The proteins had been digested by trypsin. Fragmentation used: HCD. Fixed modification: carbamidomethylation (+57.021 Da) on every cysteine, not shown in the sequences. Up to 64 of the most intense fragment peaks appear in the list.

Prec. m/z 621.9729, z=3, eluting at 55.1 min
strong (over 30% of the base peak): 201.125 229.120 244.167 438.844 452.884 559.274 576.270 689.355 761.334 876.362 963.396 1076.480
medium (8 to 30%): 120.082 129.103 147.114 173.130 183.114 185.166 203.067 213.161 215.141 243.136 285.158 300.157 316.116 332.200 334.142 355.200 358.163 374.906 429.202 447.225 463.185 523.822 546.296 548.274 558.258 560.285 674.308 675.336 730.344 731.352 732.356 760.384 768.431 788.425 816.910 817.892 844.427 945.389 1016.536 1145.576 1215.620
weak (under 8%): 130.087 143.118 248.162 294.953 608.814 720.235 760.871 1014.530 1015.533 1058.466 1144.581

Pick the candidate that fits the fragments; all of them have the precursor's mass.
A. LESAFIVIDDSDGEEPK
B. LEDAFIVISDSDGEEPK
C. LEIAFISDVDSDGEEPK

Candidate B, LEDAFIVISDSDGEEPK.

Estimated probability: 0.99
Peak assignments: immonium F = 120.082 | y1-H2O = 129.103 | y1-NH3 = 130.087 | y1 = 147.114 | IS-CO internal = 173.130 | IS-H2O internal = 183.114 | IV-CO internal = 185.166 | IS internal = 201.125 | SD internal = 203.067 | IV internal = 213.161 | a2 = 215.141 | b2 = 243.136 | y2 = 244.167 | EDA internal = 316.116 | AFI internal = 332.200 | DAF internal = 334.142 | y3-H2O = 355.200 | b3 = 358.163 | b4 = 429.202 | DAFI internal = 447.225 | EDAF internal = 463.185 | a5 = 548.274 | b5-H2O = 558.258 | y5 = 559.274 | b5 = 576.270 | y6 = 674.308 | b6 = 689.355 | y7 = 761.334 | b7 = 788.425 | y8 = 876.362 | y9-H2O = 945.389 | y9 = 963.396 | y10-H2O = 1058.466 | y10 = 1076.480